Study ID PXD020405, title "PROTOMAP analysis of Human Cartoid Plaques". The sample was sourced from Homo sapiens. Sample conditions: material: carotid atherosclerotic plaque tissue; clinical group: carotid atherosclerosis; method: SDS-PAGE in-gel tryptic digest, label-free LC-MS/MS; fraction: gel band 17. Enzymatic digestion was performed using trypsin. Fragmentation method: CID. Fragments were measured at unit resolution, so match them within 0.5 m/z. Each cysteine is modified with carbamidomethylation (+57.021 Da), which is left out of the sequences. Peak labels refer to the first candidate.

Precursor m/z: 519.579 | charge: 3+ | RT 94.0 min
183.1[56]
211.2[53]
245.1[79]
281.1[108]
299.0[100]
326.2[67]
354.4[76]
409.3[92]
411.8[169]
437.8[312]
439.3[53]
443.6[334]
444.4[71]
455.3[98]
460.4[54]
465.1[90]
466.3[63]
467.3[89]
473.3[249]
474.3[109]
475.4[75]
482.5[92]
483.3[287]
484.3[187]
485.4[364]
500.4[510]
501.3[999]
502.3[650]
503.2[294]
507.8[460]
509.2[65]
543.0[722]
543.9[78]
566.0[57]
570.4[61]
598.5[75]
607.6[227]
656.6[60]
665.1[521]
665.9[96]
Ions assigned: 409.3 -> y3; 354.4 -> y6^2; 411.8 -> y7^2; 485.4 -> y8^2; 543.0 -> y9^2; 607.6 -> y10^2; 665.1 -> y11^2; 443.6 -> y11^3; 473.3 -> b4; 211.2 -> b2-18; 455.3 -> b4-18
Match: EVDEDFDGKLSFR
How sure: 99%
Modified residues: none
Elemental formula: C68H101N17O25
Theoretical neutral mass: 1555.7155 Da
Cleavages seen: 7 of 12
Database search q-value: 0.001
Source protein: EF-hand domain-containing protein D1 (EFHD1, Q9BUP0)
Residues: 137-149
Species: Homo sapiens